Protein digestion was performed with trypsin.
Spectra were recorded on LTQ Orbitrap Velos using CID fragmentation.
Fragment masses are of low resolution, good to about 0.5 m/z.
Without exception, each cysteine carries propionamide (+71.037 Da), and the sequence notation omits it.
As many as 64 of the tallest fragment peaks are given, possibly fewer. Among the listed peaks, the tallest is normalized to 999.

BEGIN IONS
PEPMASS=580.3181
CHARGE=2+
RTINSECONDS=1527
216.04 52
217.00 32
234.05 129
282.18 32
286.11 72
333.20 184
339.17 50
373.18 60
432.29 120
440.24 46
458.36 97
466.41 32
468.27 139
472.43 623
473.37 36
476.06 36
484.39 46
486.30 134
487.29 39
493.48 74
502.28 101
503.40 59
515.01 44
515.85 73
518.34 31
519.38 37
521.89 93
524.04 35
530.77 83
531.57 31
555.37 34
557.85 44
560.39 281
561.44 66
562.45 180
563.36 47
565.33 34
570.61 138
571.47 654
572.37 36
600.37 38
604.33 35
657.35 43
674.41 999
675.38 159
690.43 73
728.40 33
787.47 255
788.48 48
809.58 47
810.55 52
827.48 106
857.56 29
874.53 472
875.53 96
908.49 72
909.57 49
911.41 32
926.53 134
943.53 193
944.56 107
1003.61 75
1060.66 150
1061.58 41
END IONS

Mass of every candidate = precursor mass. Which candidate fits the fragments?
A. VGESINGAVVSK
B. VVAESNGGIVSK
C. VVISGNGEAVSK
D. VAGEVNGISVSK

Which one? A, VGESINGAVVSK. Looking at matched b and y ions, we get 20 for A, 12 for B, 7 for C and 8 for D.

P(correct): 99%
Annotation: 234.05 = y2; 286.11 = b3; 333.20 = y3; 373.18 = b4; 432.29 = y4; 458.36 = a5; 468.27 = b5-H2O; 486.30 = b5; 487.29 = b5 13C; 502.28 = y10^2; 521.89 = y11-H2O^2; 530.77 = y11^2; 560.39 = y6; 561.44 = y6 13C; 571.47 = precursor-H2O^2; 600.37 = b6; 674.41 = y7; 675.38 = y7 13C; 728.40 = b8; 787.47 = y8; 788.48 = y8 13C; 827.48 = b9; 857.56 = y9-NH3; 874.53 = y9; 875.53 = y9 13C; 908.49 = b10-H2O; 926.53 = b10; 1003.61 = y10; 1060.66 = y11; 1061.58 = y11 13C